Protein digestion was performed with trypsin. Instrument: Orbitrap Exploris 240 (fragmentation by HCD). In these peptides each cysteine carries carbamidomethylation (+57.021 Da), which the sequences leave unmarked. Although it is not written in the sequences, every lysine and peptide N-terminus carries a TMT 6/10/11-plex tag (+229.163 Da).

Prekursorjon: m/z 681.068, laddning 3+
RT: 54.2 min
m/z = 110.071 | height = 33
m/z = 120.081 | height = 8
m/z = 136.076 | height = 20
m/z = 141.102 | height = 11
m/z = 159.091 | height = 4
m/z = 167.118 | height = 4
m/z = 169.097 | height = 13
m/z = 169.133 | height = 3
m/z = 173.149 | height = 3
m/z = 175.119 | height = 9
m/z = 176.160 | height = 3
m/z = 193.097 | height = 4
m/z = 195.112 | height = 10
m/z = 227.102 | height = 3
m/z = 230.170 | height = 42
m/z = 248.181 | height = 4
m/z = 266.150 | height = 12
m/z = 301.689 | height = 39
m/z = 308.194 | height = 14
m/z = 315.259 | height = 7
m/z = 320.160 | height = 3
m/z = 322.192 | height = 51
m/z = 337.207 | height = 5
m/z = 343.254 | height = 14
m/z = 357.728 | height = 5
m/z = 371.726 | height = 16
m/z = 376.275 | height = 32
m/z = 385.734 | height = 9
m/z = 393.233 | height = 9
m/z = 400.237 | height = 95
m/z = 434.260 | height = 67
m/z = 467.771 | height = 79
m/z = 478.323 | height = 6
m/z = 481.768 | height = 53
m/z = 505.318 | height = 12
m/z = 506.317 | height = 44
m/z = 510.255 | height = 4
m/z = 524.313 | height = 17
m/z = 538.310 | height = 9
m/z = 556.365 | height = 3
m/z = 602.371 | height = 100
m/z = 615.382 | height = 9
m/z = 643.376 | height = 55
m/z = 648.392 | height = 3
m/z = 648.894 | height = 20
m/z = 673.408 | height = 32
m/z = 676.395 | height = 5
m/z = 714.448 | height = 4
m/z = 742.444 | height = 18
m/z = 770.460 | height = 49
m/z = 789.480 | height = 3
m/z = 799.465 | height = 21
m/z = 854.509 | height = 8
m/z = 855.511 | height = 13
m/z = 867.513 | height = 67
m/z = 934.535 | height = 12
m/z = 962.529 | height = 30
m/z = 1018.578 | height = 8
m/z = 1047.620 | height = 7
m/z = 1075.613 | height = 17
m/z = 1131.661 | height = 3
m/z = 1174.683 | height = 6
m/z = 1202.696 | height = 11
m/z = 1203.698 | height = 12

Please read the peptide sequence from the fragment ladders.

Precursor m/z 681.068, charge 3+, neutral mass 2040.182 Da.

y-ion ladder, read starting at the C-terminus, from H2O plus a proton (19.018):
y1 376.275: +357.257 = K(+229.16)
y2 505.318: +129.043 = E
y3 602.371: +97.053 = P
y4 673.408: +71.037 = A
y5 770.460: +97.052 = P
y6 867.513: +97.053 = P
The gap from the last y ion to the whole peptide (MH+) is 1173.68, which corresponds to a gap that this step does not resolve

Beginning at a proton (1.007), read the b ions from the N-terminus:
b1 393.233: +392.226 = Y with the terminal +229.16
b2 506.317: +113.084 = L/I
b3 643.376: +137.059 = H
b4 742.444: +99.068 = V
b5 799.465: +57.021 = G
b6 962.529: +163.064 = Y
b7 1075.613: +113.084 = L/I
b8 1174.683: +99.070 = V

Record: peptide YLHVGYIVPPAPEK, matched; mass 2040.181 Da, calculated. These steps cannot tell L from I.

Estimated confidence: 0.99
Peaks accounted for: 602.371 = y3; 400.237 = b5(2+); 434.260 = y6(2+); 867.513 = y6; 643.376 = b3; 481.768 = b6(2+); 322.192 = b3(2+); 770.460 = y5; 506.317 = b2; 230.170 = tag ion; 301.689 = y3(2+); 110.071 = Imm-H; 673.408 = y4; 376.275 = y1; 962.529 = b6; 799.465 = b5; 136.076 = Imm-Y; 742.444 = b4; 1075.613 = b7; 371.726 = b4(2+); 169.097 = internal-PA; 934.535 = a6; 505.318 = y2; 266.150 = internal-PPA; 141.102 = internal-PA-28; 195.112 = internal-PP; 385.734 = y5(2+); 393.233 = b1; 538.310 = b7(2+); 615.382 = a3; 1047.620 = a7; 1174.683 = b8; 478.323 = a2; 337.207 = y4(2+); 714.448 = a4; 167.118 = internal-PP-28; 320.160 = internal-VGY; 227.102 = internal-PE